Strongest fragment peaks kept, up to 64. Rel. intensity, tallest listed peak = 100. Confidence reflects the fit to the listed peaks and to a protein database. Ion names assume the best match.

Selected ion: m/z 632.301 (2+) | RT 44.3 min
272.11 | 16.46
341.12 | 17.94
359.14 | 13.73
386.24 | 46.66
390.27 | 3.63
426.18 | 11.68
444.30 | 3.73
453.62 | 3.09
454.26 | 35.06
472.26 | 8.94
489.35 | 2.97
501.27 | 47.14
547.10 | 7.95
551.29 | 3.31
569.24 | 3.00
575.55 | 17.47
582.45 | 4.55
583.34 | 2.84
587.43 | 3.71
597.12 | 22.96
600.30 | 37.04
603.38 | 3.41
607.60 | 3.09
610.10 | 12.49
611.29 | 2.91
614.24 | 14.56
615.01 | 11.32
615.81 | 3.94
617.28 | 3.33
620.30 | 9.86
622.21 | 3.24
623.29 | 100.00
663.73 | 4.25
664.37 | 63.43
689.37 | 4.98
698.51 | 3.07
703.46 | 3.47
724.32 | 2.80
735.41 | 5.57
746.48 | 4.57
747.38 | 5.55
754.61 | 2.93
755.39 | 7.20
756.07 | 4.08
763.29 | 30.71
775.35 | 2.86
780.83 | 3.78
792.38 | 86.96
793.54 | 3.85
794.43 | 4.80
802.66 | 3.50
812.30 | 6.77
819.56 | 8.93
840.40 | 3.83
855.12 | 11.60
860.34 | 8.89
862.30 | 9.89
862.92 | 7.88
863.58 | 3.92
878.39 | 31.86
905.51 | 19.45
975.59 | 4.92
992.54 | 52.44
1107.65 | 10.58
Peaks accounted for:
ion	m/z
y3	386.24
y4	501.27
y5	664.37
y6	792.38
y7	905.51
y8	992.54
y9	1107.65
b2	272.11
b3	359.14
b4	472.26
b5	600.30
b6	763.29
b7	878.39
y6-NH3	775.35
b3-H2O	341.12
b4-H2O	454.26
b5-H2O	582.45
b7-H2O	860.34
a4	444.30
a6	735.41
prec-H2O²⁺	623.29
y6 13C	793.54
Ranked matches: {"(+57.02)-VDSIQYDPNR": "85%"}
Modifications: carbamidomethylation on the N-terminus | Monoisotopic mass: 1262.5891 Da | Organism: Staphylococcus aureus

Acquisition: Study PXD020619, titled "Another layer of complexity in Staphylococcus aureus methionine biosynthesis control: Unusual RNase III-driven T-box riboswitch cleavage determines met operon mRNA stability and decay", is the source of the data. Sample from Staphylococcus aureus subsp. aureus str. Newman. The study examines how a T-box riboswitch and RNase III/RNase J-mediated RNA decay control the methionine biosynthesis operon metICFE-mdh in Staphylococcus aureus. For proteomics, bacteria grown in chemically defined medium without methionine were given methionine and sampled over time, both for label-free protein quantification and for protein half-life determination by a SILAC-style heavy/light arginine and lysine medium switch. Sample conditions: strain: Newman; material: cells; medium: chemically defined medium without methionine; treatment: methionine addition after methionine deprivation; dose: 10 mM methionine; time: 60 min after methionine addition; method: Orbitrap Elite, label-free. Proteins were proteolysed with trypsin. The fragments were produced by CID. The fragment scans are low resolution (about ±0.5 m/z).